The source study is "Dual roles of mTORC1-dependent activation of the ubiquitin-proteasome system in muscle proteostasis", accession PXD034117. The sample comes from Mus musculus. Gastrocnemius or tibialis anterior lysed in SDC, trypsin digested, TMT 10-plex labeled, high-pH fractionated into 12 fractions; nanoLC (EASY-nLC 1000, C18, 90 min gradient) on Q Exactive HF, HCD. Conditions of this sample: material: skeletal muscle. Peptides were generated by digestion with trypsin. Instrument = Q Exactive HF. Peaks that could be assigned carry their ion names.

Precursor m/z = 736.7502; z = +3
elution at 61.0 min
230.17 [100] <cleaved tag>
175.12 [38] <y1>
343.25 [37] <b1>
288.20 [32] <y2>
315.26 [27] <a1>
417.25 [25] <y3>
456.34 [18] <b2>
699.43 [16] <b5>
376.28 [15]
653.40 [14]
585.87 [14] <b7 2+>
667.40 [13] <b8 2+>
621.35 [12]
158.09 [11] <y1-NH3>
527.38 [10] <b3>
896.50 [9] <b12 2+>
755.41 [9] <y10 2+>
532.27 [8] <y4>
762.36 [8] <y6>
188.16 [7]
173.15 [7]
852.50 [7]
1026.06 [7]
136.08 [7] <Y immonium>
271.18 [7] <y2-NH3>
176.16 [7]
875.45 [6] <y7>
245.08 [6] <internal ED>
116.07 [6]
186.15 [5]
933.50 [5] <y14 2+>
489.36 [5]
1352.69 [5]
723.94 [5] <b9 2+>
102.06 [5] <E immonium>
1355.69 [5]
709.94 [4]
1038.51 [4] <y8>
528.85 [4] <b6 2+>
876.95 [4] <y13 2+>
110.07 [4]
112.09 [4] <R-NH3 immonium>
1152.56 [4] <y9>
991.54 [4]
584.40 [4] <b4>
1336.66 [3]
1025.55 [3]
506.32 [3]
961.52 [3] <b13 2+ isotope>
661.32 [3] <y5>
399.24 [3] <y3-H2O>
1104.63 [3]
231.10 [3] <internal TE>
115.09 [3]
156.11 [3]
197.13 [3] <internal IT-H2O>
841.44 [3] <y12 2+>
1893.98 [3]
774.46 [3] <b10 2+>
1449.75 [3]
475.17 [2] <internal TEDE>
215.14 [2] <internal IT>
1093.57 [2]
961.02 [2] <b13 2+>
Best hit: [TMT6plex]-ILAGDK[TMT6plex]NYITEDELR - almost certain
Precursor mass error: +3.8 ppm
Share of listed intensity explained: 77%
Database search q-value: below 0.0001
Protein: Alpha-actinin-1 (Actn1, Q7TPR4)
Position in protein: 835-849
Residues whose order the peaks leave open: none